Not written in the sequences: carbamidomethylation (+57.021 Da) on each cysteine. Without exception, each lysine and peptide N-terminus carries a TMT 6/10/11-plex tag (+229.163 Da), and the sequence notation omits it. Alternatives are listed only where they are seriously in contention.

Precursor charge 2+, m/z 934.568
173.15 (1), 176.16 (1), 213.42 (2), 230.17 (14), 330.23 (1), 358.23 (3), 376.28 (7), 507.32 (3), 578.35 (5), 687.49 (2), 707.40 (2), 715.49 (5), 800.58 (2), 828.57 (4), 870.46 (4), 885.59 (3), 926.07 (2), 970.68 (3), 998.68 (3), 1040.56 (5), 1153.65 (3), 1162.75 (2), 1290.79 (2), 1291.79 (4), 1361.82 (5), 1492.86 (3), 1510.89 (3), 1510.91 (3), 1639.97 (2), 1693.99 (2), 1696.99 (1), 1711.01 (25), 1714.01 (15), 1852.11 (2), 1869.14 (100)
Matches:
1. QKLGIYEAMK: near certain
Modified residues: only the fixed ones | Elemental formula: C77[13C]12H149N16[15N]3O21S | Theoretical neutral mass: 1867.1210 Da | Matched intensity: 33% | Protein match: Desmoplakin (DSP, P15924) | Protein positions: 2270-2279 | Stretches of unproven order: none
Interpreted peaks: 230.17: cleaved tag; 376.28: y1; 715.49: b2; 1361.82: b8; 578.35: y3; 1040.56: y7; 828.57: b3; 870.46: y5; 507.32: y2; 1153.65: y8; 1510.91: y9; 885.59: b4; 358.23: b1; 1492.86: b9; 970.68: a5; 998.68: b5; 687.49: a2; 1290.79: b7; 800.58: a3; 707.40: y4; 330.23: a1

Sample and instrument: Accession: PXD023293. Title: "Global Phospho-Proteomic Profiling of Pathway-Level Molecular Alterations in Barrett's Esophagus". This one is from Homo sapiens. Sample conditions: material: esophageal biopsy; multiplexed: Barrett's esophagus, paired adjacent normal and non-Barrett's control biopsies. The protein sample was treated with trypsin for digestion. Instrument | Q Exactive HF-X. Fragments with a clear isotope pattern were recalculated as singly charged ions.